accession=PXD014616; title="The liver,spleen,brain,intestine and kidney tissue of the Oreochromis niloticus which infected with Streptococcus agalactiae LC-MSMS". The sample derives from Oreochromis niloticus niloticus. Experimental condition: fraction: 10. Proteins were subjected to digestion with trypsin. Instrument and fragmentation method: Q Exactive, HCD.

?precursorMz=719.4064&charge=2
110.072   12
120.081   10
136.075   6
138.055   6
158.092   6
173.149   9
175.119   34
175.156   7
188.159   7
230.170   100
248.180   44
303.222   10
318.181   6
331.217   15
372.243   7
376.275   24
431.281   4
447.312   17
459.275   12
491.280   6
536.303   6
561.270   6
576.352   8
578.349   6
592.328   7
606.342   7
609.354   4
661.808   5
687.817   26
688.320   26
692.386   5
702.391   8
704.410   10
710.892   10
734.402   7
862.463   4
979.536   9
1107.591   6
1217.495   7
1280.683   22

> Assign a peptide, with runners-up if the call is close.
[TMT6plex]-TQFQQEAK[TMT6plex]
Match confidence: 0.99

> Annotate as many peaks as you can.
[(120.081, "immonium F"), (230.170, "cleaved tag"), (303.222, "a(1)"), (331.217, "b(1)"), (376.275, "y(1)"), (431.281, "a(2)"), (447.312, "y(2)"), (459.275, "b(2)"), (576.352, "y(3)"), (578.349, "a(3)"), (606.342, "b(3)"), (704.410, "y(4)"), (710.892, "prec-NH3²⁺"), (734.402, "b(4)"), (862.463, "b(5)"), (979.536, "y(6)"), (1107.591, "y(7)")]

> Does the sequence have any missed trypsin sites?
No, none.

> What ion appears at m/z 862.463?
The signal at m/z 862.463 corresponds to b(5), namely the first 5 residues (TQFQQ), charge 1+.

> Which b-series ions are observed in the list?
b1, b2, b3, b4 and b5.